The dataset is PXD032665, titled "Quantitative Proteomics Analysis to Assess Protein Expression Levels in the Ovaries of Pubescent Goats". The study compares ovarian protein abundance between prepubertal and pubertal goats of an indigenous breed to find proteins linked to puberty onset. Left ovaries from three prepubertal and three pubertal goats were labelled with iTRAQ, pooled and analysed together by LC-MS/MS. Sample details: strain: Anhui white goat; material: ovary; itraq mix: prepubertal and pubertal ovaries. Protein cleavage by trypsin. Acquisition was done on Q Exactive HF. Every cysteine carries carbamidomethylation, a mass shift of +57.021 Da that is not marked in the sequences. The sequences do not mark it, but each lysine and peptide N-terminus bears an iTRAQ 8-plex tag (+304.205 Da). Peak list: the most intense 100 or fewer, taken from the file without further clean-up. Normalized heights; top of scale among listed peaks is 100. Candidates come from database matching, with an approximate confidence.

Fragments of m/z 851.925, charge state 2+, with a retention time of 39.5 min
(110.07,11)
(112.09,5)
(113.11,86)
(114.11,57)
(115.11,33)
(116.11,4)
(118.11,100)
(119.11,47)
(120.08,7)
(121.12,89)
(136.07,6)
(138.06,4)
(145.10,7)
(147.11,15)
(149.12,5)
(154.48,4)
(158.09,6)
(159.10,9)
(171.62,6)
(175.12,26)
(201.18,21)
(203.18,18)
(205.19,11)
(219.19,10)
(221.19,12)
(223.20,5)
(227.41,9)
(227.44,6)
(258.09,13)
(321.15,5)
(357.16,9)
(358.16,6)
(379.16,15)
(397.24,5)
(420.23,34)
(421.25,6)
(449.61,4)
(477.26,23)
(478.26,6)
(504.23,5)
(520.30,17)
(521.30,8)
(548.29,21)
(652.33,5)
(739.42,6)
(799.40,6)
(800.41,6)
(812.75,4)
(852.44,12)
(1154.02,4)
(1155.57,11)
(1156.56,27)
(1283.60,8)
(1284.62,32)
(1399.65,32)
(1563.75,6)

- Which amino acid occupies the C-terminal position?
  Arginine (R).

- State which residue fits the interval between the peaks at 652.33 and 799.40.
  That is a gap of 147.07, so it matches phenylalanine (F) (residue mass 147.07).

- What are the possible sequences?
  - DGAPCVFGGTVYR - 99%

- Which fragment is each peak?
  Imm-R-17 112.09, tag reporter 113.11, tag reporter 114.11, tag reporter 115.11, tag reporter 116.11, tag reporter 118.11, tag reporter 119.11, tag reporter 121.12, Imm-Y 136.07, y1-17 158.09, y1 175.12, y2-17 321.15, b1 420.23, b2 477.26, b2+i 478.26, a3 520.30, a3+i 521.30, b3 548.29, y6 652.33, y7 799.40, y7+i 800.41, y12 1283.60

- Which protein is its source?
  CCN family member 2 (CCN2, A0A452G077), residues 99 to 111; it is shared, with other genes numbering 1.

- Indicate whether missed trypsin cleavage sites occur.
  Zero missed sites.

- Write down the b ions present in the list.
  b1, b2 and b3.

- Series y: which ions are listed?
  y1, y6, y7 and y12.